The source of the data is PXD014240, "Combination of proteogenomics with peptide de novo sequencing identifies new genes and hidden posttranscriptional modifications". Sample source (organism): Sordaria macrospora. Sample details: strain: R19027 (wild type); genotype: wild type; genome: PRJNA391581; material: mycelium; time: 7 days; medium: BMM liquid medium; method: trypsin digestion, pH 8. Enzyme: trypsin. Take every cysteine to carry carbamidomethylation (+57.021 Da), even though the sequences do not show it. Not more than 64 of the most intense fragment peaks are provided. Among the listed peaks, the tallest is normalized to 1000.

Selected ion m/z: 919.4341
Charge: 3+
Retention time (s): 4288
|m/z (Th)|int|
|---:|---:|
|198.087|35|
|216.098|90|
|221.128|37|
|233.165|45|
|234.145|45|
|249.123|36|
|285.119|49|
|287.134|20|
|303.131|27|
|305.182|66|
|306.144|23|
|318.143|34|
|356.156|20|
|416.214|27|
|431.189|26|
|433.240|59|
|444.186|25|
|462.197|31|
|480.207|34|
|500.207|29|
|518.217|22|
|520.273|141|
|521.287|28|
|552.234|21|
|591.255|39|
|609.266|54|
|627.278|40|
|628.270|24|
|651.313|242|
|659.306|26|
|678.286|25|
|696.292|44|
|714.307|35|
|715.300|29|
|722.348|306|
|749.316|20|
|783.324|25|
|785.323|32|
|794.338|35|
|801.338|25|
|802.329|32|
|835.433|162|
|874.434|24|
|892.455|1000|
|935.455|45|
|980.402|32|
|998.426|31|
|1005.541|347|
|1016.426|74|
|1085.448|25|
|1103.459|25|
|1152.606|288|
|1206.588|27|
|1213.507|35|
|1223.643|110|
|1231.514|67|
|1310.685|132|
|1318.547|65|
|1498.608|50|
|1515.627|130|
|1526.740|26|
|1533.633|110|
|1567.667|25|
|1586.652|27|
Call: FTSGSFSSSQSQSQSAFIGLAMSQASK
Confidence: 99%
Modified residues: none; Intensity explained: 86%; Bond coverage: 21 of 26; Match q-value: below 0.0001; Organism: Sordaria macrospora; Specificity: one end was not made by the enzyme; Order not shown by the fragments: F1-T2, S3-S5, S9-Q10, S26-K27
Marked peaks: y2 (234.145) | y3 (305.182) | y4 (433.240) | y5 (520.273) | y6 (651.313) | y7 (722.348) | y8 (835.433) | y9 (892.455) | y10 (1005.541) | y11 (1152.606) | y12 (1223.643) | y13 (1310.685) | b2 (249.123) | b5 (480.207) | b6 (627.278) | b7 (714.307) | b8 (801.338) | b10 (1016.426) | b11 (1103.459) | b12 (1231.514) | b13 (1318.547) | b15 (1533.633) | y4-NH3 (416.214) | y9-H2O (874.434) | b3-H2O (318.143) | b5-H2O (462.197) | b6-H2O (609.266) | b7-H2O (696.292) | b8-H2O (783.324) | b10-H2O (998.426) | b11-H2O (1085.448) | b12-H2O (1213.507) | b15-H2O (1515.627) | b16-H2O (1586.652) | a2 (221.128) | internal-SQ-H2O (198.087) | internal-SQ (216.098) | internal-SSQ-H2O (285.119) | internal-QSA (287.134) | internal-SSQ (303.131) | internal-SAF (306.144) | internal-SQSQ (431.189)